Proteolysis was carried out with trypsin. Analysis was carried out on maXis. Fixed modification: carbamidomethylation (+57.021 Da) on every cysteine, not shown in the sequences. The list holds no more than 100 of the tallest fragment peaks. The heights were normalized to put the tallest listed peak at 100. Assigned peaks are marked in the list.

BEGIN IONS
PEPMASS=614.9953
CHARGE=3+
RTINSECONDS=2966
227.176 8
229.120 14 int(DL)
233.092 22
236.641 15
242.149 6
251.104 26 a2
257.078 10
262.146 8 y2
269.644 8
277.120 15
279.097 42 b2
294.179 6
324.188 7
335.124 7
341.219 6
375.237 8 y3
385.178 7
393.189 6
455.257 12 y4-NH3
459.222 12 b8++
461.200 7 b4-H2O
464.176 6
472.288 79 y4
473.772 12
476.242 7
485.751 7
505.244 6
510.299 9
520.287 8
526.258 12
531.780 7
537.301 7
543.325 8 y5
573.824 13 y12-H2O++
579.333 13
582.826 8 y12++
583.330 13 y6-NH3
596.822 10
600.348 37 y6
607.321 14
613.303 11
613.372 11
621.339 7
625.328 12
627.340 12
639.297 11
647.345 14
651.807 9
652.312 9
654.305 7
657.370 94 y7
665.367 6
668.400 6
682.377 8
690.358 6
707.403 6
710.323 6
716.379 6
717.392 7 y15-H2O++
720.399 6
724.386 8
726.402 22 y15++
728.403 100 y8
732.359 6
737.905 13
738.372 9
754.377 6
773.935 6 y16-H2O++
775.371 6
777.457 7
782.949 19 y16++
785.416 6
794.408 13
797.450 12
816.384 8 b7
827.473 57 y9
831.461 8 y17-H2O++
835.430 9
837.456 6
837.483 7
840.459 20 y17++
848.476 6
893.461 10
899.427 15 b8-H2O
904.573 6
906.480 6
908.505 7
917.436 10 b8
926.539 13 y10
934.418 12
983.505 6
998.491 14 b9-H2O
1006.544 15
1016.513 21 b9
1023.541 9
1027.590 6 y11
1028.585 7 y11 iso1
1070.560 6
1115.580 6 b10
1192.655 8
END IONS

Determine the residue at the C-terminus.
Arginine, symbol R.

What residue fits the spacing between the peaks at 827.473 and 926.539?
Difference 99.066, in line with valine (V) (residue mass 99.068).

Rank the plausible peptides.
YDLSSLHTVVAGGAPLSR
Probability: 99%

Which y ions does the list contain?
y2, y3, y4, y5, y6, y7, y8, y9, y10, y11, y12, y15, y16 and y17.

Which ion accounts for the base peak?
m/z: 728.403 | Ion: y8 | Description: the last 8 residues (AGGAPLSR), charge 1+